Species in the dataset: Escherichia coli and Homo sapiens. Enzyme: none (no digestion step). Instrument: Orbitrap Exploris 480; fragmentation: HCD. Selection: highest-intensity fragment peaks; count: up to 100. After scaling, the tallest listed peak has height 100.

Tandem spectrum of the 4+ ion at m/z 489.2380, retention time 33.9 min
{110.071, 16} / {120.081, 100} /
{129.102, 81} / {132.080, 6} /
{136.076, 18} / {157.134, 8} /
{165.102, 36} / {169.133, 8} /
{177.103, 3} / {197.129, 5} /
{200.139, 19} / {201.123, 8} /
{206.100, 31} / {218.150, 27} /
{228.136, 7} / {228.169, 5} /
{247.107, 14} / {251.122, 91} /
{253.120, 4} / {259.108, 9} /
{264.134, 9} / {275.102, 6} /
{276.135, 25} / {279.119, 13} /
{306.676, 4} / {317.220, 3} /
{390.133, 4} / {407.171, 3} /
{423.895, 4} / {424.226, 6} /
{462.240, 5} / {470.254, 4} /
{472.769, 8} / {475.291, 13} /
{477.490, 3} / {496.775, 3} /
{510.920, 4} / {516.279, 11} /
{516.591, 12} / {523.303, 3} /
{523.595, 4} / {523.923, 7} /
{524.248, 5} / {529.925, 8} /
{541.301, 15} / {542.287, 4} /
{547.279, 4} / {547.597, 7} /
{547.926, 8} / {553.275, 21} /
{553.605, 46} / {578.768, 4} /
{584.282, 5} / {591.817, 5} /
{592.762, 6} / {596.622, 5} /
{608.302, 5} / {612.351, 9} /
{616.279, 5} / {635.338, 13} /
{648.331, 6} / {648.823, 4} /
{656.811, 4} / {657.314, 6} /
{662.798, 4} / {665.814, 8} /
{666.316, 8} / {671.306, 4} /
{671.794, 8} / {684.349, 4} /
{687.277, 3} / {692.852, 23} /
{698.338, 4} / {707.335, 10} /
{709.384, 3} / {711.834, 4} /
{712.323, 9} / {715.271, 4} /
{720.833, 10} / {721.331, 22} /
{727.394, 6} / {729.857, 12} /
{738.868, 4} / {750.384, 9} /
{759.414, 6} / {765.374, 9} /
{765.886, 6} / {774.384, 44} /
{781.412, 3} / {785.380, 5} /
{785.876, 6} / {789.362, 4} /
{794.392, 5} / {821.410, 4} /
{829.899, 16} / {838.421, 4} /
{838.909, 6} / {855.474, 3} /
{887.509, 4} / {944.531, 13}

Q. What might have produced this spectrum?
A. MFQYDSTHGKFHGTVKA [99%]

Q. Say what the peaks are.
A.
| m/z | ion |
|---|---|
| 110.07 | H immonium |
| 120.08 | F immonium |
| 136.08 | Y immonium |
| 200.14 | y2-H2O |
| 201.12 | y2-NH3 |
| 218.15 | y2 |
| 228.17 | internal-VK |
| 251.12 | a2 |
| 276.14 | internal-FQ |
| 279.12 | b2 |
| 306.68 | y6++ |
| 317.22 | y3 |
| 407.17 | b3 |
| 423.90 | y12+++ |
| 424.23 | y12+++ 13C |
| 462.24 | y13+++ |
| 470.25 | internal-HGKF |
| 472.77 | y9++ |
| 475.29 | y5 |
| 516.59 | y14+++ |
| 541.30 | y10++ |
| 591.82 | y11++ |
| 608.30 | y16+++ |
| 612.35 | y6 |
| 635.34 | y12++ |
| 662.80 | b11-H2O++ |
| 671.79 | b11++ |
| 684.35 | y13-NH3++ |
| 692.85 | y13++ |
| 759.41 | y7 |
| 765.37 | y14-H2O++ |
| 774.38 | y14++ |
| 829.90 | y15-NH3++ |
| 838.42 | y15++ |
| 887.51 | y8 |
| 944.53 | y9 |

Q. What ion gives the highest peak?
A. Peak m/z 120.081 -> F immonium: the immonium ion of phenylalanine.

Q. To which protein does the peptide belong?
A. Glyceraldehyde-3-phosphate dehydrogenase (GAPDH, P04406, Homo sapiens), residues 46 to 62.